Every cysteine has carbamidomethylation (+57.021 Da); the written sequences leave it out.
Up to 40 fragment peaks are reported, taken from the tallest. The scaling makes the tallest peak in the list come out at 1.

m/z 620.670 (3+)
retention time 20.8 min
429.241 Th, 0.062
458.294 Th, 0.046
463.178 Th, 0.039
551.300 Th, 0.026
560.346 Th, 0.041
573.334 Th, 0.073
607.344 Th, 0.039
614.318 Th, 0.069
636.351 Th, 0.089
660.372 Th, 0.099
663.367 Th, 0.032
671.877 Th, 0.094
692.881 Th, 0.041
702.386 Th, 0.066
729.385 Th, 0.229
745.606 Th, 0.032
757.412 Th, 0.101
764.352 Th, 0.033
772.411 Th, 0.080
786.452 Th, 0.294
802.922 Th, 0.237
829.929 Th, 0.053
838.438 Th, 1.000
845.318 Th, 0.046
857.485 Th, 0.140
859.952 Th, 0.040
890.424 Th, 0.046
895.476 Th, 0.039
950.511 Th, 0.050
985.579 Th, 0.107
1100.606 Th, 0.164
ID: AIAFDEIDKAPEEKKR, very high
Mods: none; Calculated mass: 1858.9789 Da; Intensity explained: 71%; Cleavages seen: 10 of 15; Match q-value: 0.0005; Observed mass: 1858.988 Da; Order not fixed by the main ion series: A1-I2, P11-E12, E13-R16
Fragment matches: 838.438 is y(14)++, 786.452 is y(6), 802.922 is y(13)++, 729.385 is y(12)++, 1100.606 is y(9), 857.485 is y(7), 985.579 is y(8), 671.877 is y(11)++, 429.241 is y(7)++, 829.929 is y(14)-NH3++, 560.346 is y(4), 607.344 is y(10)++, 663.367 is y(11)-NH3++

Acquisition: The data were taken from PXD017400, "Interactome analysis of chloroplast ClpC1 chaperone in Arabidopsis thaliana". The sample under study is from Arabidopsis thaliana. Digestion of the proteins employed trypsin. Spectra were acquired on Q Exactive.